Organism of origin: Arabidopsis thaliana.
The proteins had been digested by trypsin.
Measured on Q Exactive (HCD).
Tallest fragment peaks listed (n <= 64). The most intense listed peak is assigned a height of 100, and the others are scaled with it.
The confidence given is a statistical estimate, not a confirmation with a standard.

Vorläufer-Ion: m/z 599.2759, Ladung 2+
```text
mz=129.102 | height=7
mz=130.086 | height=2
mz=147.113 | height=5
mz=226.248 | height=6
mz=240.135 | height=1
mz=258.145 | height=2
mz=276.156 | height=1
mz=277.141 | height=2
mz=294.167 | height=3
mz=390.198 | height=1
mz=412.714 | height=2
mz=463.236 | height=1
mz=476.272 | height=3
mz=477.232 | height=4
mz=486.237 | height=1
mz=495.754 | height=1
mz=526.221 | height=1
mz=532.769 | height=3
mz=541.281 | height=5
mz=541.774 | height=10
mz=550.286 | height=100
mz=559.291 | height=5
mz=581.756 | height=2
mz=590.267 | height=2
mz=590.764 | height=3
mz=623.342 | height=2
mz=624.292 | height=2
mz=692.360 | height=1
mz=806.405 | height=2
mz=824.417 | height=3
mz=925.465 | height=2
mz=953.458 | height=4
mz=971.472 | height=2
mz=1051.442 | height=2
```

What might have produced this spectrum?
HRLS[Phospho]FSNEK [good]

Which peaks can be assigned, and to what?
m/z 147.113: y1 +K
m/z 276.156: y2 +E
m/z 390.198: y3 +N
m/z 477.232: y4 +S
m/z 624.292: y5 +F
m/z 294.167: b2 +HR
m/z 1051.442: b8
m/z 526.221: b8(2+)
m/z 129.102: y1-18
m/z 130.086: y1-17
m/z 258.145: y2-18
m/z 806.405: y7-98
m/z 277.141: b2-17
m/z 476.272: b4-98
m/z 623.342: b5-98
m/z 824.417: b7-98
m/z 412.714: b7-98(2+)
m/z 953.458: b8-98
m/z 550.286: prec-98(2+)
m/z 590.267: prec-18(2+)
m/z 590.764: prec-17(2+)